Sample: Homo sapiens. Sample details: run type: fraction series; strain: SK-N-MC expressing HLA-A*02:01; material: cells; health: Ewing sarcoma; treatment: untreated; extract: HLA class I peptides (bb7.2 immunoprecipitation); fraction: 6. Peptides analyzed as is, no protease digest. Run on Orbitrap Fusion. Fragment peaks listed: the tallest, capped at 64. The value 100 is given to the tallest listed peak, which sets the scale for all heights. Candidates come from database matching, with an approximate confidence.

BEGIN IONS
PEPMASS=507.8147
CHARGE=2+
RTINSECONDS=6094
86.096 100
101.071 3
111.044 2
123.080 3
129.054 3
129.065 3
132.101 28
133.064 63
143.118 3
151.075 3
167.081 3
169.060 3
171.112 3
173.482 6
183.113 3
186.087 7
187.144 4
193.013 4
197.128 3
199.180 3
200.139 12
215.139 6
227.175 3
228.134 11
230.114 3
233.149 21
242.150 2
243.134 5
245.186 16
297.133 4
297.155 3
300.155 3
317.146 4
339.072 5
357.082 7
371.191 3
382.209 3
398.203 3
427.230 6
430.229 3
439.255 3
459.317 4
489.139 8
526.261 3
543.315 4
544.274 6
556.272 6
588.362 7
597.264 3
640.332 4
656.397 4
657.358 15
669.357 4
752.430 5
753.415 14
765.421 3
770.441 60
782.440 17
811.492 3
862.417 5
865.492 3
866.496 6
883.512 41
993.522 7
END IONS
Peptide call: NLSTQILIL (prob. 0.75); QLTSNLLLI (prob. 0.05); LTTNLNLIL (prob. 0.05)
Measured neutral mass: 1013.615 Da
Labelled peaks (first sequence):
| m/z | ion |
|---|---|
| 86.096 | imm L/I |
| 101.071 | imm Q |
| 132.101 | y1 |
| 200.139 | a2 |
| 227.175 | y2-H2O |
| 228.134 | b2 |
| 230.114 | int TQ |
| 242.150 | int QI |
| 245.186 | y2 |
| 297.155 | b3-H2O |
| 317.146 | int STQ |
| 398.203 | b4-H2O |
| 430.229 | int LSTQ |
| 526.261 | b5-H2O |
| 544.274 | b5 |
| 640.332 | b6-NH3 |
| 657.358 | b6 |
| 752.430 | b7-H2O |
| 753.415 | b7-NH3 |
| 770.441 | b7 |
| 866.496 | b8-NH3 |
| 883.512 | b8 |